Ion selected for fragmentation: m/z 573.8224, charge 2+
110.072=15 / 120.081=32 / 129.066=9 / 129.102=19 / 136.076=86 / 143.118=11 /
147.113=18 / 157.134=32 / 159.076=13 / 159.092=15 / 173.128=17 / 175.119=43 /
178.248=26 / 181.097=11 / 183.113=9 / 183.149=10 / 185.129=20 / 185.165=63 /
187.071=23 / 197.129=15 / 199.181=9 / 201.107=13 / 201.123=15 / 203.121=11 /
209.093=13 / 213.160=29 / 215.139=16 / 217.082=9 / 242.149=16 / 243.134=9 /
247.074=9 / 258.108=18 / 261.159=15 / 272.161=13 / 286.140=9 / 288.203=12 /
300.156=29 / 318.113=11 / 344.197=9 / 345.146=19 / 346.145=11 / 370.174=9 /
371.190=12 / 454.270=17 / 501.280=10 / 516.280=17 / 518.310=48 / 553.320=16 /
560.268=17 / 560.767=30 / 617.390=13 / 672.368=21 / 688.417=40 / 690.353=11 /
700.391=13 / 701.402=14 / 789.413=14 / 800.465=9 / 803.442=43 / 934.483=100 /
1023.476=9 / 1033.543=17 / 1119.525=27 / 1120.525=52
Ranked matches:
* IVMDAVPFVR (prob. 0.99)
Formula: C53H87N13O13S
Monoisotopic mass: 1145.6267 Da
Mass error: +3.1 ppm
Bond coverage: 6 of 9
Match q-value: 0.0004
Observed mass: 1145.630 Da
Order taken from the database: A5-V6, P7-V9
Peak annotations: 934.483 (y8) | 185.165 (a2) | 518.310 (y4) | 803.442 (y7) | 175.119 (y1) | 688.417 (y6) | 120.081 (imm(F)) | 213.160 (b2) | 1033.543 (y9) | 318.113 (internal MDA) | 346.145 (internal VMD) | 501.280 (y4-NH3) | 286.140 (internal DAV) | 344.197 (b3)

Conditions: Sampled organism(s): Moorella thermoacetica ATCC 39073. Experimental condition: strain: ATCC 39073. The protease used was trypsin. Mass spectrometer Orbitrap Fusion Lumos, fragmentation HCD.